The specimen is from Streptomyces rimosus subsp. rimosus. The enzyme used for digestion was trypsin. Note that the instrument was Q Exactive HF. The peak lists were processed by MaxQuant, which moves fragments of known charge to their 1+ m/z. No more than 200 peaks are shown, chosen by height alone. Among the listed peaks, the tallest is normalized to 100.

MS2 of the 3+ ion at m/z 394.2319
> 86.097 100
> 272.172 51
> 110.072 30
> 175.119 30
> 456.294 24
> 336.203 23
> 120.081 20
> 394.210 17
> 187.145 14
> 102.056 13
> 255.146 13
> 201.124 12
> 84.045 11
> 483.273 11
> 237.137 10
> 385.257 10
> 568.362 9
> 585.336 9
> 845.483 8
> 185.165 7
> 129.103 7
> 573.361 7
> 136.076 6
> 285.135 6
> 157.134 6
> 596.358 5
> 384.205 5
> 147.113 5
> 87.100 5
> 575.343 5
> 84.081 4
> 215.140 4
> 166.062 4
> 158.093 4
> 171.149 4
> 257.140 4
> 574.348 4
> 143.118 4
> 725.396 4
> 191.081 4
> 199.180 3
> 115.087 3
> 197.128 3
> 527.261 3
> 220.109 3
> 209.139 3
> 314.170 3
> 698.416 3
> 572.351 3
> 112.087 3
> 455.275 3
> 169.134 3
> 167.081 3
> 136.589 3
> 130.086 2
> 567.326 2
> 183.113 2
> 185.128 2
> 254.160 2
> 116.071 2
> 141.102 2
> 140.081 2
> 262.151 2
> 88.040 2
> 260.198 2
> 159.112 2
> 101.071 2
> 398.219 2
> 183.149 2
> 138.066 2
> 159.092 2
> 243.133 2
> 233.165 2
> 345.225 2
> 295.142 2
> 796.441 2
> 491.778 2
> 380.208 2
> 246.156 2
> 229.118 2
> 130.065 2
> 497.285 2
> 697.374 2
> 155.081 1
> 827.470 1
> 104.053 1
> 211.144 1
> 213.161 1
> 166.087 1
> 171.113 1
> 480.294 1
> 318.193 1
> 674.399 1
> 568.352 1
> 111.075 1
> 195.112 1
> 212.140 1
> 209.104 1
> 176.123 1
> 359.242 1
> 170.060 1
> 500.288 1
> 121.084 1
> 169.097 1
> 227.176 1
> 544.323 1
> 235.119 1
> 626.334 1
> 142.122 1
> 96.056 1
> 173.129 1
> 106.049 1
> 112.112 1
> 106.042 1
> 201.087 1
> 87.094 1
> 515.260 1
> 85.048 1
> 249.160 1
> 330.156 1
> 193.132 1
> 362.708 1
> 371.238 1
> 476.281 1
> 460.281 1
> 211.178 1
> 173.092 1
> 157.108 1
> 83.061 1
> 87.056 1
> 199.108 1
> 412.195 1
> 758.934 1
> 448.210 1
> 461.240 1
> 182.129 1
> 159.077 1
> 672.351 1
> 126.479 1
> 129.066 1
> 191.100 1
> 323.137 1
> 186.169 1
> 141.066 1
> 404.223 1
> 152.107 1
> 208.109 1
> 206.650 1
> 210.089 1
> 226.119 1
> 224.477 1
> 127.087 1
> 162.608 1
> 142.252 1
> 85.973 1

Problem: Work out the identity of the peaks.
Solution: 84.045 -> immonium E-H2O; 85.048 -> immonium E-H2O isotope; 86.097 -> immonium L/I; 87.100 -> immonium L/I isotope; 102.056 -> immonium E; 110.072 -> immonium H; 111.075 -> immonium H isotope; 112.087 -> immonium R-NH3; 120.081 -> immonium F; 121.084 -> immonium F isotope; 136.589 -> y_2++; 157.108 -> y_1-H2O; 157.134 -> int. AL-CO; 158.093 -> y_1-NH3; 171.149 -> a_2; 173.092 -> int. EA-CO; 175.119 -> y_1; 176.123 -> y_1 isotope; 183.149 -> int. LP-CO; 185.128 -> int. AL; 193.132 -> y_3++; 201.087 -> int. EA; 209.139 -> int. VH-CO; 211.144 -> int. LP; 215.140 -> int. LE-CO; 237.137 -> int. VH; 243.133 -> int. LE; 254.160 -> y_2-H2O; 255.146 -> y_2-NH3; 257.140 -> int. HF-CO; 272.172 -> y_2; 285.135 -> int. HF; 314.170 -> int. LEA; 318.193 -> b_3-H2O; 336.203 -> b_3; 384.205 -> int. VHF; 385.257 -> y_3; 398.219 -> int. HFL; 455.275 -> a_4; 456.294 -> y_4; 461.240 -> int. FLEA; 483.273 -> b_4; 491.778 -> y_8++; 497.285 -> int. VHFL; 527.261 -> int. HFLE; 567.326 -> y_5-H2O; 568.362 -> a_5; 585.336 -> y_5; 596.358 -> b_5; 698.416 -> y_6; 725.396 -> b_6; 796.441 -> b_7; 845.483 -> y_7

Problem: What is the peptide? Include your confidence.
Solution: VVHFLEALPR
Match confidence: 0.99